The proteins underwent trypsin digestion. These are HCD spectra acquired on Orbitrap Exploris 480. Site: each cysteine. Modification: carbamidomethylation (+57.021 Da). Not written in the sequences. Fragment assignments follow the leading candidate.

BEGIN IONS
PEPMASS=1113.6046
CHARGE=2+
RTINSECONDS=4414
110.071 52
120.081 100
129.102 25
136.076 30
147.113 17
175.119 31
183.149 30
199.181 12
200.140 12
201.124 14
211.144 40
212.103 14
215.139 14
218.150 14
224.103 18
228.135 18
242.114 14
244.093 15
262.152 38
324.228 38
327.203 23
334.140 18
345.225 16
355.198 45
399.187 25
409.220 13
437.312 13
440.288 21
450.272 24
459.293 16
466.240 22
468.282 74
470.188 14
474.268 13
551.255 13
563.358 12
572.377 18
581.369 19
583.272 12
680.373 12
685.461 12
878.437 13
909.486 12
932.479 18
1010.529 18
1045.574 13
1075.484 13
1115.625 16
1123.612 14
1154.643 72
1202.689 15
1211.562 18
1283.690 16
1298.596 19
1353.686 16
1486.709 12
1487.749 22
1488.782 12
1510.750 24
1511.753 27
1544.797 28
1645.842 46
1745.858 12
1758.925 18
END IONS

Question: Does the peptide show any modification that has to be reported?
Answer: No, nothing to report.

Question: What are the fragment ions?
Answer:
m/z 147.113: y1
m/z 218.150: y2
m/z 459.293: y4
m/z 572.377: y5
m/z 685.461: y6
m/z 1154.643: y10
m/z 1283.690: y11
m/z 1544.797: y14
m/z 1645.842: y15
m/z 1758.925: y16
m/z 242.114: b3
m/z 355.198: b4
m/z 468.282: b5
m/z 581.369: b6
m/z 129.102: y1-H2O
m/z 200.140: y2-H2O
m/z 201.124: y2-NH3
m/z 224.103: b3-H2O
m/z 450.272: b5-H2O
m/z 563.358: b6-H2O
m/z 327.203: a4
m/z 440.288: a5
m/z 183.149: int(PL-CO)
m/z 211.144: int(PL)
m/z 215.139: int(IT)
m/z 324.228: int(PLL)
m/z 334.140: int(GFE)
m/z 437.312: int(PLLI)
m/z 470.188: int(PQED)
m/z 583.272: int(PQEDI)
m/z 120.081: imm. F

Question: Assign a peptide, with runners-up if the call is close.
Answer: GSPLLITGGFEPQEDIIQLAK
Confidence in the match: 99%

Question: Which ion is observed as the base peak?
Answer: m/z 120.081, ion imm. F, the immonium ion of phenylalanine.

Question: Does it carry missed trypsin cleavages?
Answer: No site was missed.

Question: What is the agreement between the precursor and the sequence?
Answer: Calc. m/z 1113.6045, error +0.1 ppm.

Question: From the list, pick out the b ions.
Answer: b3, b4, b5 and b6.